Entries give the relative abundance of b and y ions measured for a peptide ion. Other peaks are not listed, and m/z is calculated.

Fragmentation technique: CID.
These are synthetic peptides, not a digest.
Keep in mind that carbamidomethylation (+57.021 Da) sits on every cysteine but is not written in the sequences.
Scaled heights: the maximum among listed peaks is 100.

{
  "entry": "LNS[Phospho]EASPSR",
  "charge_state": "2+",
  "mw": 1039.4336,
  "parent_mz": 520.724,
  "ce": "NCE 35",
  "mz_values": [175.119, 228.134, 262.151, 323.661, 359.204, 395.133, 407.161, 446.236, 464.182, 517.273, 595.212, 646.315, 682.244, 779.297, 813.314, 866.329, 927.357],
  "intensity_values": [7, 32, 3, 1, 100, 11, 3, 91, 17, 4, 16, 23, 5, 2, 33, 2, 3],
  "annotation": ["y1", "b2", "y2", "y6++", "y3", "b3", "y7++", "y4", "y8++", "y5", "b5", "y6", "b6", "b7", "y7", "b8", "y8"]
}

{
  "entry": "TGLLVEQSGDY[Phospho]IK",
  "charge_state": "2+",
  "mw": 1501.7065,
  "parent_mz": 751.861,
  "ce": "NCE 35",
  "mz_values": [260.197, 272.160, 385.245, 484.313, 503.227, 510.208, 559.742, 613.356, 616.284, 618.253, 672.826, 675.275, 701.337, 741.414, 762.307, 828.446, 885.468, 890.366, 1000.495, 1019.408, 1118.477, 1231.561, 1243.524, 1356.608],
  "intensity_values": [4, 21, 26, 33, 13, 1, 1, 22, 23, 8, 16, 35, 2, 14, 51, 13, 2, 8, 9, 100, 90, 27, 10, 20],
  "annotation": ["y2", "b3", "b4", "b5", "y3", "y8++", "y9++", "b6", "y10++", "y4", "y11++", "y5", "y12++", "b7", "y6", "b8", "b9", "y7", "b10", "y8", "y9", "y10", "b11", "b12"]
}

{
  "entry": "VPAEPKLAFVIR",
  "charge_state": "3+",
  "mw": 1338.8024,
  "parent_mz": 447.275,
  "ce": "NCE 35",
  "mz_values": [197.128, 359.734, 387.271, 397.208, 403.742, 472.308, 534.340, 572.348, 605.377, 620.874, 622.356, 718.461],
  "intensity_values": [11, 11, 11, 11, 11, 68, 26, 90, 16, 100, 16, 5],
  "annotation": ["b2", "y6++", "y3", "b4", "b8++", "y8++", "y4", "y10++", "y5", "y11++", "b6", "y6"]
}

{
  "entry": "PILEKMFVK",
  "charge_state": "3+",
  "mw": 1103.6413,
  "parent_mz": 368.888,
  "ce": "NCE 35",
  "mz_values": [147.113, 197.128, 211.144, 246.181, 262.649, 291.186, 324.228, 326.696, 356.707, 391.217, 393.250, 430.241, 447.760, 453.271, 479.775, 504.302, 524.290, 581.366, 652.385, 712.406, 781.428, 859.475],
  "intensity_values": [10, 1, 21, 5, 12, 6, 8, 8, 7, 4, 30, 6, 100, 15, 8, 54, 26, 9, 9, 1, 5, 1],
  "annotation": ["y1", "y3++", "b2", "y2", "y4++", "b5++", "b3", "y5++", "b6++", "y6++", "y3", "b7++", "y7++", "b4", "b8++", "y8++", "y4", "b5", "y5", "b6", "y6", "b7"]
}

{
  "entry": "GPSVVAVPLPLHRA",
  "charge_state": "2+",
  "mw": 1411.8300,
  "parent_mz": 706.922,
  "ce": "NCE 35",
  "mz_values": [341.182, 383.215, 440.250, 496.299, 511.287, 536.835, 586.369, 593.352, 610.356, 629.885, 662.398, 678.411, 803.489, 820.493, 902.557, 973.594, 1030.630, 1072.663, 1167.688],
  "intensity_values": [1, 2, 3, 1, 7, 3, 2, 17, 23, 2, 5, 3, 100, 5, 16, 20, 1, 8, 2],
  "annotation": ["b4", "y3", "b5", "y4", "b6", "y10++", "y11++", "y5", "b7", "y12++", "b13++", "y13++", "y7", "b9", "y8", "y9", "b11", "y10", "b12"]
}

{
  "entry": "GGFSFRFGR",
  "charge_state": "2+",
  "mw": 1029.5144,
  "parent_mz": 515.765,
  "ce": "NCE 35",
  "mz_values": [175.119, 232.140, 262.119, 268.159, 341.693, 349.151, 379.209, 385.209, 428.709, 458.743, 487.254, 496.219, 535.310, 652.320, 682.378, 769.410, 799.389, 856.410],
  "intensity_values": [27, 18, 24, 6, 25, 14, 100, 33, 8, 41, 22, 8, 6, 57, 12, 14, 12, 69],
  "annotation": ["y1", "y2", "b3", "y4++", "y5++", "b4", "y3", "y6++", "b8++", "y7++", "y8++", "b5", "y4", "b6", "y5", "y6", "b7", "b8"]
}

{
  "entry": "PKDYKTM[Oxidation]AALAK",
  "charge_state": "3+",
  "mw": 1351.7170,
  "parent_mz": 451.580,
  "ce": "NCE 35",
  "mz_values": [147.113, 201.639, 218.150, 226.155, 316.674, 331.234, 341.182, 361.199, 367.198, 402.271, 425.247, 440.715, 473.308, 476.234, 504.245, 506.778, 511.752, 564.292, 568.294, 603.813, 620.344, 628.339, 632.340, 721.391, 849.486],
  "intensity_values": [6, 1, 4, 21, 7, 2, 48, 9, 6, 7, 15, 12, 10, 5, 5, 59, 11, 100, 9, 17, 22, 68, 14, 16, 1],
  "annotation": ["y1", "y4++", "y2", "b2", "b5++", "y3", "b3", "y7++", "b6++", "y4", "y8++", "b7++", "y5", "b8++", "b4", "y9++", "b9++", "y10++", "b10++", "b11++", "y6", "y11++", "b5", "y7", "y8"]
}

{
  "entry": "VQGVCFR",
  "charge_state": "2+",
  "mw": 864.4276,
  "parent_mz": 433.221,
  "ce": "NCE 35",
  "mz_values": [175.119, 228.134, 285.156, 322.187, 384.224, 482.218, 581.286, 638.308, 766.366],
  "intensity_values": [2, 28, 3, 3, 20, 12, 4, 100, 2],
  "annotation": ["y1", "b2", "b3", "y2", "b4", "y3", "y4", "y5", "y6"]
}

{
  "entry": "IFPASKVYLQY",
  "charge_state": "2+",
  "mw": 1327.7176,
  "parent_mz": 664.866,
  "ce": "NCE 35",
  "mz_values": [261.160, 310.140, 423.224, 534.790, 574.329, 586.287, 743.445, 900.483, 906.508, 1019.592, 1068.572],
  "intensity_values": [4, 1, 1, 100, 5, 1, 2, 2, 2, 2, 14],
  "annotation": ["b2", "y2", "y3", "y9++", "b10++", "y4", "b7", "y7", "b8", "b9", "y9"]
}

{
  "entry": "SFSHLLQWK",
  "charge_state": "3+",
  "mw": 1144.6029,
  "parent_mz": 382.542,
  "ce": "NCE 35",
  "mz_values": [235.108, 344.213, 412.742, 456.259, 459.199, 461.251, 529.793, 574.335, 687.419],
  "intensity_values": [10, 3, 2, 100, 2, 4, 11, 3, 3],
  "annotation": ["b2", "y5++", "y6++", "y7++", "b4", "y3", "y8++", "y4", "y5"]
}

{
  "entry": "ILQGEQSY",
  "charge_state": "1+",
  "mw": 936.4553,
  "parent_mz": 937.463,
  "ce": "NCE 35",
  "mz_values": [355.234, 397.172, 412.255, 526.214, 541.298, 583.236, 669.357, 711.294, 756.389, 824.378],
  "intensity_values": [11, 11, 5, 6, 51, 16, 87, 100, 99, 7],
  "annotation": ["b3", "y3", "b4", "y4", "b5", "y5", "b6", "y6", "b7", "y7"]
}

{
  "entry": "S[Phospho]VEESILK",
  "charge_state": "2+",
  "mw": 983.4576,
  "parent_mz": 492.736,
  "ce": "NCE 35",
  "mz_values": [147.113, 230.660, 260.197, 267.074, 295.181, 359.703, 373.281, 396.117, 409.237, 460.313, 525.159, 589.356, 612.191, 718.398, 725.275, 817.467, 838.359],
  "intensity_values": [17, 14, 28, 20, 2, 20, 17, 14, 6, 44, 13, 41, 6, 100, 8, 3, 13],
  "annotation": ["y1", "y4++", "y2", "b2", "y5++", "y6++", "y3", "b3", "y7++", "y4", "b4", "y5", "b5", "y6", "b6", "y7", "b7"]
}

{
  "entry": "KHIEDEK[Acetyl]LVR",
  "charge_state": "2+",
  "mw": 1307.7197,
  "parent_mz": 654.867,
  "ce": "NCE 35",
  "mz_values": [266.161, 379.245, 387.271, 508.288, 557.377, 590.820, 623.315, 686.420, 752.357, 801.446, 930.489, 1043.573, 1134.615, 1180.632],
  "intensity_values": [2, 2, 1, 2, 2, 100, 5, 6, 1, 5, 16, 18, 2, 3],
  "annotation": ["b2", "b3", "y3", "b4", "y4", "y9++", "b5", "y5", "b6", "y6", "y7", "y8", "b9", "y9"]
}